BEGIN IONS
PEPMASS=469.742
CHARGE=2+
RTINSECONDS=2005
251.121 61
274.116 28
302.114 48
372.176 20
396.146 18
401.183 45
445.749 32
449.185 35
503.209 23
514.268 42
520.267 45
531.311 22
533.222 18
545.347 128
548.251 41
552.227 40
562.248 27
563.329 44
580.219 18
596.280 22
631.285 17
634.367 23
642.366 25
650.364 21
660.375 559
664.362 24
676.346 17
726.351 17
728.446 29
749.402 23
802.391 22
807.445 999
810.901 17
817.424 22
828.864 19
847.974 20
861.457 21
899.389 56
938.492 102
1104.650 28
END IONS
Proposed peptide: MFDWVIK (confidence 0.95)
Modifications: none
Calculated monoisotopic mass: 937.4732 Da
Explained intensity: 73%
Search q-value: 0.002
Residues the ladder does not order: V5-K7
Matched peaks: 251.121 (a2), 274.116 (int DW-CO), 302.114 (int DW), 401.183 (int DWV), 449.185 (int FDW), 514.268 (int DWVI), 545.347 (y4), 548.251 (int FDWV), 552.227 (a4), 580.219 (b4), 642.366 (y5-H2O), 660.375 (y5), 807.445 (y6)

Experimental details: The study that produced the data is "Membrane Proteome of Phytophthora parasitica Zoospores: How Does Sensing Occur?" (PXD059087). The sample material stems from Phytophthora nicotianae. Sample conditions: material: zoospore flagella membrane fraction; time: zoospore stage; medium: V8 liquid medium, then 2% water agar for 7 days, zoospores released in water; extract: membrane-enriched (Mem-PER), SDS-PAGE gel band in-gel tryptic digest. Enzymatic digestion was performed using trypsin. Instrument used: timsTOF Pro.